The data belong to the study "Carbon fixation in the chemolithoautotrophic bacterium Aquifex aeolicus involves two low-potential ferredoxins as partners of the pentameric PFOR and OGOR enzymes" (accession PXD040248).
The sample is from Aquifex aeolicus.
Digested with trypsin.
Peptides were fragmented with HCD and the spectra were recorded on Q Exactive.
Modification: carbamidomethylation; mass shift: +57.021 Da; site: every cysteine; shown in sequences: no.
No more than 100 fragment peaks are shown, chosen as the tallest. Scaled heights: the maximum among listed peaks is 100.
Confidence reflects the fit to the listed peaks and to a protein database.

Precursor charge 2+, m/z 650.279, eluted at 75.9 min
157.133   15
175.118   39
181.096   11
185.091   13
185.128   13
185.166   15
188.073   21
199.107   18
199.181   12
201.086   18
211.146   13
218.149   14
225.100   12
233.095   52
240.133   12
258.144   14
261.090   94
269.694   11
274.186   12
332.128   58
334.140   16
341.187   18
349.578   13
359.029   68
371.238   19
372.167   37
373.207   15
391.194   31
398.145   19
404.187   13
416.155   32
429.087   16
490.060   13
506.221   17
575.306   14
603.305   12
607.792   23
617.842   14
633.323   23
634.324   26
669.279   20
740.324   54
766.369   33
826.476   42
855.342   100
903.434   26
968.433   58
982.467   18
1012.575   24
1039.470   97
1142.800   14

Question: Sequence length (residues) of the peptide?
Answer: Length: 11 residues.

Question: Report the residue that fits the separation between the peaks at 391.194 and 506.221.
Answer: Here the gap is 115.027, a match for aspartate (D) with its residue mass of 115.027.

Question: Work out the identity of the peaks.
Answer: 175.118 (y1); 391.194 (y3); 506.221 (y4); 669.279 (y5); 740.324 (y6); 855.342 (y7); 968.433 (y8); 1039.470 (y9); 261.090 (b2); 332.128 (b3); 233.095 (a2); 157.133 (int. AL-CO); 185.128 (int. AL); 201.086 (int. EA)

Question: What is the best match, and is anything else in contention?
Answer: MEALDAYDSER 0.99

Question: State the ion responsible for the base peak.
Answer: The ion y7 accounts for m/z 855.342: the last 7 residues (DAYDSER), charge 1+.

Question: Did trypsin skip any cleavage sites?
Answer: Zero.

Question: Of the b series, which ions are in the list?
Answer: b2 and b3.